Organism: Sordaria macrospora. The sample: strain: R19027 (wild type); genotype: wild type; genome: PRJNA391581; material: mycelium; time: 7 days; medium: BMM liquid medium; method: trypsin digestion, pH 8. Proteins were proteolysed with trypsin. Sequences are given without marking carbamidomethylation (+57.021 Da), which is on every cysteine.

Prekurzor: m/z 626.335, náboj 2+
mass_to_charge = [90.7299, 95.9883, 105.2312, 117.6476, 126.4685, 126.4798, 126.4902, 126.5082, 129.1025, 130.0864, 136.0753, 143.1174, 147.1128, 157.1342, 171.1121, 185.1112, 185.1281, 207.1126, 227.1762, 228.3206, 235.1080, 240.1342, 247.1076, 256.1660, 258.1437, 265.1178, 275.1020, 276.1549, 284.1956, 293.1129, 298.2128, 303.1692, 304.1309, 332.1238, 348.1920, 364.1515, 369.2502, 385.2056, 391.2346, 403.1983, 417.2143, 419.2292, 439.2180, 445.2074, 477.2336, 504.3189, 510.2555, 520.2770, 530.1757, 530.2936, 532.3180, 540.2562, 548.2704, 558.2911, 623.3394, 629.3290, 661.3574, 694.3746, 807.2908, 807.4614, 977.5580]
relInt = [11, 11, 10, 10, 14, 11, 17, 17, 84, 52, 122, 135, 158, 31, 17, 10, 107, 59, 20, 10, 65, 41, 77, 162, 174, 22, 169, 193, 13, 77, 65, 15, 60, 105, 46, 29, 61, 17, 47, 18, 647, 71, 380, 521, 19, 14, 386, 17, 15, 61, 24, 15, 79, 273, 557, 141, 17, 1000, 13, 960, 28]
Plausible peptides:
  (-17.03)-QYGLLALAYEK, probability 0.99
Calculated monoisotopic mass: 1250.6547 Da
Explained intensity: 94%
Backbone bonds with an ion: 9 of 10
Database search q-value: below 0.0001
From protein: arginine--tRNA ligase (SMACR_08028, A0A8S8ZRE2)
Position in protein: 298-308
Taxon: Sordaria macrospora
Order not shown by the fragments: Q1-Y2
Labelled peaks:
y1	147.1128
y2	276.1549
y3	439.2180
y4	510.2555
y5	623.3394
y6	694.3746
y7	807.4614
y9	977.5580
b2	275.1020
b3	332.1238
b4	445.2074
b5	558.2911
b6	629.3290
y1-H2O	129.1025
y1-NH3	130.0864
y2-H2O	258.1437
y5-H2O 2+	303.1692
a2	247.1076
a3	304.1309
a4	417.2143
a5	530.2936
int. GL-CO	143.1174
int. LA-CO	157.1342
int. GL	171.1121
int. LA	185.1281
int. AY-CO	207.1126
int. LL	227.1762
int. AY	235.1080
int. ALA	256.1660
int. YE-CO	265.1178
int. GLL	284.1956
int. YE	293.1129
int. LLA	298.2128
int. LAY	348.1920
int. AYE	364.1515
int. LALA	369.2502
int. ALAY	419.2292
int. LAYE	477.2336
imm Y	136.0753